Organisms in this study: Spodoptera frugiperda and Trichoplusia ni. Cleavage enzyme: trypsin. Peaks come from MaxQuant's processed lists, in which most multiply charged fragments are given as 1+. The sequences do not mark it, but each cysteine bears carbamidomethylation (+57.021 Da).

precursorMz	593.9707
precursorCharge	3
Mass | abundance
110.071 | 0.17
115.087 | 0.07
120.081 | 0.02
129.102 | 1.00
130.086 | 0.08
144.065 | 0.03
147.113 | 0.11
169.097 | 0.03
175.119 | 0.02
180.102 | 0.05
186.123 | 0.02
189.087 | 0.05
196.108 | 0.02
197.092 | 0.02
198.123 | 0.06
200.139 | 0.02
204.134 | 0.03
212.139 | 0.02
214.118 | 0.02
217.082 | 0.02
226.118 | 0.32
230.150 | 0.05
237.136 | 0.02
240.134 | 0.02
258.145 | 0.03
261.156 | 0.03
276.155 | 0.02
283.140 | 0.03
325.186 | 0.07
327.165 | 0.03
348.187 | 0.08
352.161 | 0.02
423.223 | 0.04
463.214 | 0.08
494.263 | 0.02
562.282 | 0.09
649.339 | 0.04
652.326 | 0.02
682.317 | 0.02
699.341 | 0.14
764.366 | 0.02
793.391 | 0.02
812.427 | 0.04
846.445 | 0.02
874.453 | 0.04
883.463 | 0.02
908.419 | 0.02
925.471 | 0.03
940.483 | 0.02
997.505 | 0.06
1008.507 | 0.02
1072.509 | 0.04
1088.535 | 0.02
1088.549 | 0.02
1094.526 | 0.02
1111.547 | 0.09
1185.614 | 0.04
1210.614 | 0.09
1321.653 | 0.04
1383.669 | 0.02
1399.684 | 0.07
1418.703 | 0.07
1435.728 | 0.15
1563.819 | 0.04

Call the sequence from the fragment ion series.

A neutral mass of 1778.890 Da follows from the precursor at m/z 593.9707 with charge 3+.

y ladder (C-terminus first), start = water + proton (19.018):
y1 147.113: +128.095 = K
y2 261.156: +114.043 = N
y3 348.187: +87.031 = S
y4 463.214: +115.027 = D
y5 562.282: +99.068 = V
y6 699.341: +137.059 = H
y7 812.427: +113.086 = L/I
y8 883.463: +71.036 = A
y9 940.483: +57.020 = G
y10 997.505: +57.022 = G
y11 1111.547: +114.042 = N
y12 1210.614: +99.067 = V
y14 1435.728: +225.114 = a gap that fits P + Q (order open)
y15 1563.819: +128.091 = K
Going from the last y ion to the whole peptide (MH+): 216.08 = a gap that fits D + T, or E + S (order open)

So far the sequence reads [gap 216.08]K[gap 225.114]VNGGALHVDSNK, with masses in place of the unread parts. L = Leu or Ile.

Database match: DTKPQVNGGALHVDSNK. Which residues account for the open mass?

- DT: calculated 216.075, observed 216.08
- PQ: calculated 225.111, observed 225.114
Calculated mass 1778.891 Da; observed 1778.890 Da.

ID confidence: near certain, 99%
What each peak is: 110.07 = imm H, 129.10 = y1-18, 130.09 = y1-17, 147.11 = y1, 189.09 = a2, 217.08 = b2, 261.16 = y2, 325.19 = PQV internal, 327.17 = b3-18, 348.19 = y3, 352.16 = HVD internal, 463.21 = y4, 562.28 = y5, 652.33 = b6-17, 682.32 = y6-17, 699.34 = y6, 812.43 = y7, 883.46 = y8, 940.48 = y9, 997.51 = y10, 1094.53 = y11-17, 1111.55 = y11, 1210.61 = y12, 1321.65 = y13-17, 1418.70 = y14-17, 1435.73 = y14, 1563.82 = y15